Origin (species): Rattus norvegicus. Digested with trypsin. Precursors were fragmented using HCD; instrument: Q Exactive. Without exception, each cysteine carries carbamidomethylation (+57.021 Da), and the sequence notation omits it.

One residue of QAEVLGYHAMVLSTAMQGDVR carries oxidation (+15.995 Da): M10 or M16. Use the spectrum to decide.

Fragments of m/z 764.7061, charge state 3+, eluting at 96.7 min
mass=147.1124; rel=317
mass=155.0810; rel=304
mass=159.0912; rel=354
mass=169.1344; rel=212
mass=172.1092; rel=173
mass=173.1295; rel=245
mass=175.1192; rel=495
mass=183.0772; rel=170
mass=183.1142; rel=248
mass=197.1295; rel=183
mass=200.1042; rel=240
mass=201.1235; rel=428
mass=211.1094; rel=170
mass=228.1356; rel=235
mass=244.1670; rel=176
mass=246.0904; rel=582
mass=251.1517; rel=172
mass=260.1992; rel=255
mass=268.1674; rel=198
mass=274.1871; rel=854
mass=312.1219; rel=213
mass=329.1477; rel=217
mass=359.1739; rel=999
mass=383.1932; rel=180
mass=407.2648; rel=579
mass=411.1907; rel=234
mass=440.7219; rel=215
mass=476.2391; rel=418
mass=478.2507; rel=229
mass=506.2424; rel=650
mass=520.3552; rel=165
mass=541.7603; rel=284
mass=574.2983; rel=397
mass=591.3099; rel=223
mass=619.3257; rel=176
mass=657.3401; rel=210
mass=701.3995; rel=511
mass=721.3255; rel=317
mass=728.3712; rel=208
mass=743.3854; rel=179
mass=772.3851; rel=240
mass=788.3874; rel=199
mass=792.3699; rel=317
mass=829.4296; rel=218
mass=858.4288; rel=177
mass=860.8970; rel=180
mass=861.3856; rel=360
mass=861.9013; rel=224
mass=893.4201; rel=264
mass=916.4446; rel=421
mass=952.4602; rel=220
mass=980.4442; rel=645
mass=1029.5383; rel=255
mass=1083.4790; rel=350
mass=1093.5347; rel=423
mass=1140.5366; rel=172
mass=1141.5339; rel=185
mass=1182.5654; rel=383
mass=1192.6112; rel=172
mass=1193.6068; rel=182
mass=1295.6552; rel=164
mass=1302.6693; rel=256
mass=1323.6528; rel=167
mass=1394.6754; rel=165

The residue carrying it is M16: QAEVLGYHAMVLSTAM[Oxidation]QGDVR. The ion evidence from y6 at 721.3255, y9 at 980.4442 and y10 at 1093.5347 matches a modified M16 and not a modification on M10.

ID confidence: very high, 99%
Peak identities:
175.1192 y1
274.1871 y2
574.2983 y5
721.3255 y6
792.3699 y7
893.4201 y8
980.4442 y9
1093.5347 y10
1192.6112 y11
1323.6528 y12
1394.6754 y13
200.1042 b2
329.1477 b3
952.4602 b18++
728.3712 y7-CH4SO
1029.5383 y10-CH4SO
183.0772 b2-NH3
312.1219 b3-NH3
411.1907 b4-NH3
743.3854 b7-H2O
440.7219 b8-H2O++
476.2391 b9-H2O++
1083.4790 b10-NH3
541.7603 b10-H2O++
1182.5654 b11-NH3
1295.6552 b12-NH3
172.1092 a2
173.1295 LS-CO internal
183.1142 LS-H2O internal
201.1235 LS internal
1193.6068 y11 isotope